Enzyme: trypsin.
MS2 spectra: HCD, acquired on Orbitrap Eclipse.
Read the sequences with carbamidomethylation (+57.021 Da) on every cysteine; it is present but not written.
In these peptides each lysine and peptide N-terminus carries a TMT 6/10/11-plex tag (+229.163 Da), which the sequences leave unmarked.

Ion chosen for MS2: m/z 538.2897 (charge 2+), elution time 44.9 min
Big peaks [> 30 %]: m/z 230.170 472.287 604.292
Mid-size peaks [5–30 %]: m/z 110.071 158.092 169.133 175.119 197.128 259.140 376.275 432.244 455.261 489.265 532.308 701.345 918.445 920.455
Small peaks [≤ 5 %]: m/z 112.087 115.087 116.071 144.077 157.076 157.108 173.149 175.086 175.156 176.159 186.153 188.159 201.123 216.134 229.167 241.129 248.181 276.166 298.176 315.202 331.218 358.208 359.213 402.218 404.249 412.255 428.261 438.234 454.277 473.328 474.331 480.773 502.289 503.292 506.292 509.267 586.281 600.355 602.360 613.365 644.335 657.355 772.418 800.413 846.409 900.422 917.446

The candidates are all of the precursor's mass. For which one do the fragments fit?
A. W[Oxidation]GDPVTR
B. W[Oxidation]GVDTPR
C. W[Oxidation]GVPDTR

A
b and y ions matched: 9 for A, 4 for B and 6 for C.

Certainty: 90%
Peak labels: 175.119 y1; 276.166 y2; 472.287 y4; 644.335 y6; 432.244 b1; 489.265 b2; 604.292 b3; 701.345 b4; 800.413 b5; 157.108 y1-H2O; 158.092 y1-NH3; 259.140 y2-NH3; 358.208 y3-NH3; 454.277 y4-H2O; 455.261 y4-NH3; 586.281 b3-H2O; 404.249 a1; 772.418 a5; 169.133 internal-PV-CO; 197.128 internal-PV; 201.123 internal-VT; 298.176 internal-PVT; 112.087 R-NH3 immonium; 230.170 cleaved tag